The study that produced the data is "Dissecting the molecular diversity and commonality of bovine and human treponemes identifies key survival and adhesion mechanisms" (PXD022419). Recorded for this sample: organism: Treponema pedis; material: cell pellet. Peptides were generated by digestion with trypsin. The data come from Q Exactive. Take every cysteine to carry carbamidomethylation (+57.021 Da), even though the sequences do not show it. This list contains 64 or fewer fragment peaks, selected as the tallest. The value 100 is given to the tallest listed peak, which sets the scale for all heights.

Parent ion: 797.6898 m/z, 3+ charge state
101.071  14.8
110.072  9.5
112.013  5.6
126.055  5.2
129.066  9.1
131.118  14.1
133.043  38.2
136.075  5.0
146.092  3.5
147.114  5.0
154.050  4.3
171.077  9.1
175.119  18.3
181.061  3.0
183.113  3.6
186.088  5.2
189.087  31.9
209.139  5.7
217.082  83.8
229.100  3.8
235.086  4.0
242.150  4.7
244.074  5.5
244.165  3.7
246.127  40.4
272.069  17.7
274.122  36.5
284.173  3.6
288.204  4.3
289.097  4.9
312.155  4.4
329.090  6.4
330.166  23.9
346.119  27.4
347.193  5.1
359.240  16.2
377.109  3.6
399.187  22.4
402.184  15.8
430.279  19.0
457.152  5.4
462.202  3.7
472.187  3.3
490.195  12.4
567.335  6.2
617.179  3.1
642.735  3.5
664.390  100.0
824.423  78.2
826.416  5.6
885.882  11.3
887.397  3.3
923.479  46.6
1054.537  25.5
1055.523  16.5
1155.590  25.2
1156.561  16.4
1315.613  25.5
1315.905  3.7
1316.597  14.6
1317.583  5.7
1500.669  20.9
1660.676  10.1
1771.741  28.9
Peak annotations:
mz,ion
664.39,y6
217.08,b2
824.42,y7
923.48,y8
246.13,internal IC-CO
133.04,imm(C(cam))
274.12,internal IC
189.09,a2
1771.74,y15-NH3
346.12,internal QCG
1054.54,y9
1315.61,y11
1155.59,y10
330.17,b3
1500.67,y13
430.28,y4
175.12,y1
359.24,y3
402.18,internal CIQ
101.07,imm(Q)
490.20,b4
885.88,y15-H2O^2
110.07,imm(H)
567.34,y5
186.09,internal GQ
289.10,internal QC
242.15,internal IQ
312.16,b3-H2O
288.20,y2
462.20,a4
284.17,y5^2
472.19,b4-H2O
Peptide: SEICIQCGQCTMVCPHAAIR [99%]
Mods: only the fixed ones
Molecular formula: C95H159N31O31S5
Backbone bonds with an ion: 15 of 19
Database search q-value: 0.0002
Observed mass: 2390.048 Da
Stretches of unproven order: S1-E2, I5-C7, G8-Q9